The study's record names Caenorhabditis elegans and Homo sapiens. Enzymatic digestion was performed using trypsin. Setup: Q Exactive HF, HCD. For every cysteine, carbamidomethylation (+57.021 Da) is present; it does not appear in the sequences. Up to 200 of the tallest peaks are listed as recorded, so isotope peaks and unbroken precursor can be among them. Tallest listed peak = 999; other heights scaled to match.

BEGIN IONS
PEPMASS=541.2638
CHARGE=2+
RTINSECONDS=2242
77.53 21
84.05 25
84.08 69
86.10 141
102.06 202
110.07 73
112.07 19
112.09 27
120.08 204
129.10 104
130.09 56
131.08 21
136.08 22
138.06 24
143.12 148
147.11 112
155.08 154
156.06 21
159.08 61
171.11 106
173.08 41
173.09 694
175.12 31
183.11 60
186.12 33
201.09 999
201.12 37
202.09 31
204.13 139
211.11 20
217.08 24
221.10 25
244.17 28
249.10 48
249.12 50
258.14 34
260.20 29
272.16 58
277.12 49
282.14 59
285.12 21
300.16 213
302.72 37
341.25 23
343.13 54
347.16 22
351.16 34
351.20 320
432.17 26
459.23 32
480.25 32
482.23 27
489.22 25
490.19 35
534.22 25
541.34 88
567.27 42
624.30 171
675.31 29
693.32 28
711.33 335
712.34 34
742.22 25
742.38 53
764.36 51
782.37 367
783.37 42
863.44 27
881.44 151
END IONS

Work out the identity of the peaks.
84.05 is E-H2O immonium | 84.08 is K-NH3 immonium | 102.06 is E immonium | 120.08 is F immonium | 129.10 is y1-H2O | 130.09 is y1-NH3 | 131.08 is int(AS-CO) | 143.12 is int(VA-CO) | 147.11 is y1 | 159.08 is int(AS) | 171.11 is int(VA) | 173.09 is a2 | 186.12 is y2-H2O | 201.09 is b2 | 202.09 is b2 iso1 | 204.13 is y2 | 217.08 is int(SE) | 249.12 is int(EF-CO) | 258.14 is int(VAS) | 272.16 is a3 | 277.12 is int(EF) | 282.14 is b3-H2O | 300.16 is b3 | 347.16 is y7-H2O++ | 351.20 is y3 | 480.25 is y4 | 624.30 is y6 | 693.32 is y7-H2O | 711.33 is y7 | 712.34 is y7 iso1 | 764.36 is y8-H2O | 782.37 is y8 | 783.37 is y8 iso1 | 881.44 is y9

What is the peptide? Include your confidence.
* AEVASGSEFGK	0.99

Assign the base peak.
m/z 201.09 is b2: the first 2 residues (AE), charge 1+.

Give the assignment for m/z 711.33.
m/z 711.33 is identified as y7, representing the last 7 residues (SGSEFGK), charge 1+.

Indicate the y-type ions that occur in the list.
y1, y2, y3, y4, y6, y7, y8 and y9.

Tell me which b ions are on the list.
b2 and b3.